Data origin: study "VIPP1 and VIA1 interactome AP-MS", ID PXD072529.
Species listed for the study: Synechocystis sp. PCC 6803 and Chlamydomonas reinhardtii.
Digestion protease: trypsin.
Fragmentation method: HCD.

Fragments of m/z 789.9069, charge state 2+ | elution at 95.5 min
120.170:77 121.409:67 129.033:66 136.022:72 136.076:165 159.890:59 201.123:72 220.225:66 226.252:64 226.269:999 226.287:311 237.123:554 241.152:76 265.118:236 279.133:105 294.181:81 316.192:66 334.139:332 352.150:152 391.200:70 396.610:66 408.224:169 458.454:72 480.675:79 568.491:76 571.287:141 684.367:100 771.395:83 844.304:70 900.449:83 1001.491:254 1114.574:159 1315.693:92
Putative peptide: TYSILTESIYNFK
ID confidence: 0.99
Not ruled out: none found
Modified residues: none; Molecular formula: C74H111N15O23; Explained intensity: 52%; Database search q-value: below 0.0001; Protein match: DNA-directed RNA polymerase subunit beta C-terminal section (rpoB2, Q8HTL7); Location: 2-14; Protein's organism: Chlamydomonas reinhardtii; Order not fixed by the main ion series: T1-Y2, F12-K13
Fragment matches:
120.170 77 ?
121.409 67 ?
129.033 66 ?
136.022 72 ?
136.076 165 Imm-Y
159.890 59 ?
201.123 72 internal-SI
220.225 66 ?
226.252 64 ?
226.269 999 ?
226.287 311 ?
237.123 554 a2
241.152 76 ?
265.118 236 b2
279.133 105 ?
294.181 81 y2
316.192 66 ?
334.139 332 b3-H2O
352.150 152 b3
391.200 70 y3-NH3
396.610 66 ?
408.224 169 y3
458.454 72 ?
480.675 79 ?
568.491 76 ?
571.287 141 y4
684.367 100 y5
771.395 83 y6
844.304 70 ?
900.449 83 y7
1001.491 254 y8
1114.574 159 y9
1315.693 92 ?